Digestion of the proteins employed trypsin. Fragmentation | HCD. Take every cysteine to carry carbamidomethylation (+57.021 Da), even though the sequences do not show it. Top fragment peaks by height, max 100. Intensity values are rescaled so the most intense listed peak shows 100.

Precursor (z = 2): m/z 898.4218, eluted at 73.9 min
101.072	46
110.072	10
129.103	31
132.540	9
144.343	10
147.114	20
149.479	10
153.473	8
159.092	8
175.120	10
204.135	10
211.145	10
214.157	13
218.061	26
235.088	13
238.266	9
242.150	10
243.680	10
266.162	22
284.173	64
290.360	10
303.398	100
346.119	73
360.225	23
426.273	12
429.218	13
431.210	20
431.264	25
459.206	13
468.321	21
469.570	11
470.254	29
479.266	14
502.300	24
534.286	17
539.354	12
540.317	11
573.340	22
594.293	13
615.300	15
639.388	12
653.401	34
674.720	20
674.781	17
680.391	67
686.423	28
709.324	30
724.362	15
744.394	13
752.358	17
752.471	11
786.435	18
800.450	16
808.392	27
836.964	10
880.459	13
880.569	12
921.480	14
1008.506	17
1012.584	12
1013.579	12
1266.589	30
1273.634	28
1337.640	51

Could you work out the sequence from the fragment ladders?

The precursor, m/z 898.4218 with charge state 2+, has neutral mass 1794.829 Da.

y ions in order from the C-terminus, measured from water plus a proton (19.018):
y1 147.114: +128.096 = K
y2 204.135: +57.021 = G
y4 479.266: +275.131 = a gap that could be F + Q, or K + M(+15.99)
y5 594.293: +115.027 = D
y6 709.324: +115.031 = D
y7 808.392: +99.068 = V
y8 921.480: +113.088 = L/I
y9 1008.506: +87.026 = S
y11 1266.589: +258.083 = perhaps E + E
y12 1337.640: +71.051 = A
The gap from the last y ion to the whole peptide (MH+) is 458.20, which corresponds to a gap of unknown composition

We read the b series from the N-terminus, starting from a proton (1.007):
b2 218.061: +217.054 = a gap that could be C(+57.02) + G
b3 346.119: +128.058 = Q
b4 459.206: +113.087 = L/I

So far the sequence reads (217.054 Da)QLA(258.083 Da)SLVDD(275.131 Da)GK, with masses in place of the unread parts. L = Leu or Ile.

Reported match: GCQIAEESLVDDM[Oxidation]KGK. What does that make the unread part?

217.054: GC[Carbamidomethyl], 217.052 by calculation
258.083: EE, 258.085 by calculation
275.131: M[Oxidation]K, 275.130 by calculation
Peptide mass: 1794.813 Da (calculated).

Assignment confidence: 99%
Peak assignments: 101.072 -> Q immonium, 129.103 -> y(1)-H2O, 147.114 -> y(1), 204.135 -> y(2), 218.061 -> b(2), 346.119 -> b(3), 431.210 -> a(4), 459.206 -> b(4), 479.266 -> y(4), 594.293 -> y(5), 709.324 -> y(6), 744.394 -> y(7)-CH4SO, 808.392 -> y(7), 921.480 -> y(8), 1008.506 -> y(9), 1266.589 -> y(11), 1273.634 -> y(12)-CH4SO, 1337.640 -> y(12)